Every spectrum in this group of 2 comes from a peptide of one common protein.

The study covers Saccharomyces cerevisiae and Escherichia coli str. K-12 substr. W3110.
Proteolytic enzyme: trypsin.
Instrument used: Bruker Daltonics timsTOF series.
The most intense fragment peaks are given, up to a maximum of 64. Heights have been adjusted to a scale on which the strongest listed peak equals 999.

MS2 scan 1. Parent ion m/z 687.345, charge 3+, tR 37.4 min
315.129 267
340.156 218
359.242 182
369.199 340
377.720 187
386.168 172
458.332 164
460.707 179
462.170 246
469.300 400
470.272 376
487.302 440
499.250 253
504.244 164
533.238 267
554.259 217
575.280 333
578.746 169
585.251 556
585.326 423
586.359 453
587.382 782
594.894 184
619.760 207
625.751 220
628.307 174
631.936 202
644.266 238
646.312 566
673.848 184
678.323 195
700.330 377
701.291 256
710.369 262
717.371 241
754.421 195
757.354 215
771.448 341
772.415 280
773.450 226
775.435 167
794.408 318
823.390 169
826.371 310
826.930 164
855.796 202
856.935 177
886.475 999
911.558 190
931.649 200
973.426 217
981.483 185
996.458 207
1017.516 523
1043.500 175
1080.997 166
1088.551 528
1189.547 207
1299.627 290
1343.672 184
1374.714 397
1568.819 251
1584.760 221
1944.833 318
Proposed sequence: AAGADFIAPSAAMDGQVQAIR
Certainty: 0.99
Other candidates: none found
Assignments: y3 at 359.24, y4 at 487.30, y5 at 586.36, y7 at 771.45, y8 at 886.48, y9 at 1017.52, y10 at 1088.55, y13 at 1343.67, b5 at 386.17, b6 at 533.24, b7 at 646.31, b8 at 717.37, b12 at 1043.50, y4-NH3 at 470.27, y7-NH3 at 754.42, y7-NH3++ at 377.72, b7-H2O at 628.31, int. AGAD at 315.13

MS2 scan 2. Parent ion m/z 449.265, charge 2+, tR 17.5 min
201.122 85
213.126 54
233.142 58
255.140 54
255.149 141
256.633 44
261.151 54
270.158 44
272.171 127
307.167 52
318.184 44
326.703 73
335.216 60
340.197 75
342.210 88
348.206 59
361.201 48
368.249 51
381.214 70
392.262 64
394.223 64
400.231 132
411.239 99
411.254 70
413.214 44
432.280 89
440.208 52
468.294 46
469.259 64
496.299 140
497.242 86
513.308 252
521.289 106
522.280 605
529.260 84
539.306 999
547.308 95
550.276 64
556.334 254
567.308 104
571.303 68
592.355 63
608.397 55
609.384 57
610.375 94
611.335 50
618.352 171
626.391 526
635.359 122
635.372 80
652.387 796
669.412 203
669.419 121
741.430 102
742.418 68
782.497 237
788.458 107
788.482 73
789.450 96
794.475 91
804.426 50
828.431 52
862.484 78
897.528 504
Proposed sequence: DLIQRPR
Certainty: 0.95
Other candidates: none found
Assignments: y2 at 272.17, y4 at 556.33, y5 at 669.42, y5++ at 335.22, y6 at 782.50, y2-NH3 at 255.15, y3-NH3 at 411.24, y4-NH3 at 539.31, y4-NH3++ at 270.16, y5-NH3 at 652.39, y5-NH3++ at 326.70, a2 at 201.12, precursor at 897.53

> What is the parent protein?
Delta-aminolevulinic acid dehydratase (hemB, P0ACB2, Escherichia coli).

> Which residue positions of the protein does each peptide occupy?
DLIQRPR (3-9), AAGADFIAPSAAMDGQVQAIR (156-176).

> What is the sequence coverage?
28 of 324 residues covered (9%).